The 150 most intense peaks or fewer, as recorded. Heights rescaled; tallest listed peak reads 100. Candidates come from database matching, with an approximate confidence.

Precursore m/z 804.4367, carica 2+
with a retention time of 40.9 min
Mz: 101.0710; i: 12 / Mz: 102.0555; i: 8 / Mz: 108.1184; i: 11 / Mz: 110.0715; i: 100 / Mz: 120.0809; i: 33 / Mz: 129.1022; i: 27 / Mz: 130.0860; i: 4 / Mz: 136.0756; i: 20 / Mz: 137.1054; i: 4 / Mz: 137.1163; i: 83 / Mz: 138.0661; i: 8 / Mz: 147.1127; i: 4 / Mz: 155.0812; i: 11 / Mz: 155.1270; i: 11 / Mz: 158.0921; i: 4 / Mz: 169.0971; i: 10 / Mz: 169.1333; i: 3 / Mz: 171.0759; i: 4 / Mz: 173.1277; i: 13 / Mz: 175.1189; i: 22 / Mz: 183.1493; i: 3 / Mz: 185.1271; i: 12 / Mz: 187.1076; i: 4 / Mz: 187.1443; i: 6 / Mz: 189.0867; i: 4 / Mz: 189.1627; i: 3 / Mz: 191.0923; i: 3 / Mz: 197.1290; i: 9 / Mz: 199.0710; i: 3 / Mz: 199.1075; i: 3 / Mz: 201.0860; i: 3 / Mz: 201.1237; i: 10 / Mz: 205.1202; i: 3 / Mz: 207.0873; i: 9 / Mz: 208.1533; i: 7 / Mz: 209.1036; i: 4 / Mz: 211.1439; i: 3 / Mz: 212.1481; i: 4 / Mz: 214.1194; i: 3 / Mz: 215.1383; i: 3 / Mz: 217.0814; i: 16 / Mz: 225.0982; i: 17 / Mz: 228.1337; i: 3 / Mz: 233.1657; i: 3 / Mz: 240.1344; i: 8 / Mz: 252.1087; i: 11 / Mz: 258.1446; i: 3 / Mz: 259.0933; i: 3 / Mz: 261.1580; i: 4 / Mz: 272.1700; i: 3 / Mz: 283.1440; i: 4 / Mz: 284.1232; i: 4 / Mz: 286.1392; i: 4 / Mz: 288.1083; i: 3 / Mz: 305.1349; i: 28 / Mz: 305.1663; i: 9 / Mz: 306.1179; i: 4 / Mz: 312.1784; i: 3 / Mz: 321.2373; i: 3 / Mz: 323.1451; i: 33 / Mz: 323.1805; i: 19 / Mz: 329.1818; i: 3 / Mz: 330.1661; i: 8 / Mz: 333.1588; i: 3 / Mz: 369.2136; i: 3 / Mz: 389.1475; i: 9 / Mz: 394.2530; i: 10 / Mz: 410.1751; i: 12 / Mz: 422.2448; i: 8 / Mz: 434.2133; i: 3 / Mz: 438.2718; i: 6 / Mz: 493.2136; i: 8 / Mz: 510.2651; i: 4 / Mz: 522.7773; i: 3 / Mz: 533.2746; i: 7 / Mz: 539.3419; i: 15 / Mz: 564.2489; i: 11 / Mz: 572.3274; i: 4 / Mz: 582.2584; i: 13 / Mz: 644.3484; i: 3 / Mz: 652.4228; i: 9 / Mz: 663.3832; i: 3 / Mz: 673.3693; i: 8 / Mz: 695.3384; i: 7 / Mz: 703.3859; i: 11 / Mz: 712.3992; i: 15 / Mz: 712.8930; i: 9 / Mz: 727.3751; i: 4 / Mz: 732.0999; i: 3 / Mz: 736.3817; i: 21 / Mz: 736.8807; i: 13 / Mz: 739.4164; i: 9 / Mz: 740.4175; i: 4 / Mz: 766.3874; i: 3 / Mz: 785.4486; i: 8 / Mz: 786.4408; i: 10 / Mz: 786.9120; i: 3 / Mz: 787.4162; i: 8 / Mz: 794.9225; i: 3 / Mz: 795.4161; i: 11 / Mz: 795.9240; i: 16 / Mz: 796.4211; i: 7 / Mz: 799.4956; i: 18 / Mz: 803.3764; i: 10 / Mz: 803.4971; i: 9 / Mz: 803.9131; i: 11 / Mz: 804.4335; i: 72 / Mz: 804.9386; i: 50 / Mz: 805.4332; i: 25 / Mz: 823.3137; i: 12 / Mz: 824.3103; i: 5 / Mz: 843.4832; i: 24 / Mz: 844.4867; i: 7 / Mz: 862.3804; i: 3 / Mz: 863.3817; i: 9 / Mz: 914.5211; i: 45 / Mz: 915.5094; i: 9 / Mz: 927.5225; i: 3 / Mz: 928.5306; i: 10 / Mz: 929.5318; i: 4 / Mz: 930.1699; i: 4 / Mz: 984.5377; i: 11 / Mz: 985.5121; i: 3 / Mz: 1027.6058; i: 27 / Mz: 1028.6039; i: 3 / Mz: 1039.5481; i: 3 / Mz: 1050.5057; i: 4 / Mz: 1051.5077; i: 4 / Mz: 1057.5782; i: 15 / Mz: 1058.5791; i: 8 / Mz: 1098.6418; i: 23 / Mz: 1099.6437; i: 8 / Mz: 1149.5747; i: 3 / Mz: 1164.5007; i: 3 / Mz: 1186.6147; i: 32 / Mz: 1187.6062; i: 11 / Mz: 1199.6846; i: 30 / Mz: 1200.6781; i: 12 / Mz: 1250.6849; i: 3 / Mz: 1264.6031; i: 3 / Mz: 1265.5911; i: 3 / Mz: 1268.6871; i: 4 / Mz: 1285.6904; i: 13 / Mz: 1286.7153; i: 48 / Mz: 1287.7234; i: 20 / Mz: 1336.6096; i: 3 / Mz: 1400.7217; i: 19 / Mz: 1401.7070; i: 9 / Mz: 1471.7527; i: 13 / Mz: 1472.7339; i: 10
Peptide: K(+8)ADVEEEFLAFR(+10)K(+8)
Certainty: firm, 99%
Other possibilities: none close
Mods: a heavy SILAC label on K1, a heavy SILAC label on R12 and a heavy SILAC label on K13; Precursor error: +1.4 ppm; Backbone bonds with an ion: 11 of 12; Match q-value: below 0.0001; Species: Homo sapiens; Observed mass: 1606.859 Da; Order not fixed by the main ion series: A10-F11
Fragment ions:
| m/z | ion |
|---|---|
| 155.1270 | y1+ |
| 321.2373 | y2+ |
| 539.3419 | y4+ |
| 652.4228 | y5+ |
| 799.4956 | y6+ |
| 928.5306 | y7+ |
| 1057.5782 | y8+ |
| 1186.6147 | y9+ |
| 1285.6904 | y10+ |
| 1400.7217 | y11+ |
| 1471.7527 | y12+ |
| 736.3817 | y12++ |
| 208.1533 | b2+ |
| 323.1805 | b3+ |
| 422.2448 | b4+ |
| 727.3751 | b12++ |
| 137.1163 | y1-H2O+ |
| 305.1663 | b3-H2O+ |
| 394.2530 | a4+ |
| 795.9240 | precursor-NH3++ |
| 804.4335 | precursor++ |
| 286.1392 | int. ADV |
| 102.0555 | imm E |
| 120.0809 | imm F |
| 736.8807 | y12++ iso1 |
| 796.4211 | precursor-NH3++ iso1 |
| 804.9386 | precursor++ iso1 |
| 805.4332 | precursor++ iso2 |
| 929.5318 | y7+ iso1 |
| 1058.5791 | y8+ iso1 |

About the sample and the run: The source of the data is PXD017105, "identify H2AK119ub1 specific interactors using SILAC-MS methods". This one is from Homo sapiens. Conditions of this sample: strain: HEK293T; material: nuclear extract pull-down; extract: mononucleosome pull-down, in-gel digest; bait: H2AK119ub1 mononucleosome and unmodified H2A mononucleosome mixed. Protein digestion was performed with trypsin. Instrument used: Q Exactive. Fragmentation used: HCD.